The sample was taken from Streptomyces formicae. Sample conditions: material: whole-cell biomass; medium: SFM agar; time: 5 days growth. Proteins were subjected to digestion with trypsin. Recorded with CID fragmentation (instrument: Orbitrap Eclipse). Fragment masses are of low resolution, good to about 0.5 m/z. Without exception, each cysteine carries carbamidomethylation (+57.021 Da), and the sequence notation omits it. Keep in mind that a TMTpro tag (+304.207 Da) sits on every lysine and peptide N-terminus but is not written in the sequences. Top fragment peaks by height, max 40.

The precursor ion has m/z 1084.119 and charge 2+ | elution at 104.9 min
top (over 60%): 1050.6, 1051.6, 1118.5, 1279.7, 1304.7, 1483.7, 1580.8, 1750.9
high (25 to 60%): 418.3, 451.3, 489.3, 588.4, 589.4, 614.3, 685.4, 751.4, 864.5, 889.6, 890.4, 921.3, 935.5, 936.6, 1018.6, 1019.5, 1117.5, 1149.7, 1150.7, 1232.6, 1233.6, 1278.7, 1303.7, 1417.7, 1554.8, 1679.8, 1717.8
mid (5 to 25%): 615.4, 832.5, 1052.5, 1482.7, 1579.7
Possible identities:
- IAVYLADVEGFAYK [0.99]
PTMs: only the fixed ones | Elemental formula: C91[13C]14H161N17[15N]4O27 | Theoretical neutral mass: 2166.2222 Da | Backbone bonds with an ion: 13 of 13 | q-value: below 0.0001 | Residues whose order the peaks leave open: none
Explained peaks:
m/z 1050.6: b7
m/z 1051.6: b7 13C
m/z 889.6: y5
m/z 751.4: b4
m/z 1018.6: y6
m/z 588.4: b3
m/z 614.3: y2
m/z 489.3: b2
m/z 418.3: b1
m/z 1149.7: b8
m/z 451.3: y1
m/z 1117.5: y7
m/z 864.5: b5
m/z 935.5: b6
m/z 685.4: y3
m/z 1303.7: y9
m/z 1278.7: b9
m/z 1019.5: y6 13C
m/z 1232.6: y8
m/z 1579.7: y11
m/z 1482.7: b11
m/z 615.4: y2 13C
m/z 832.5: y4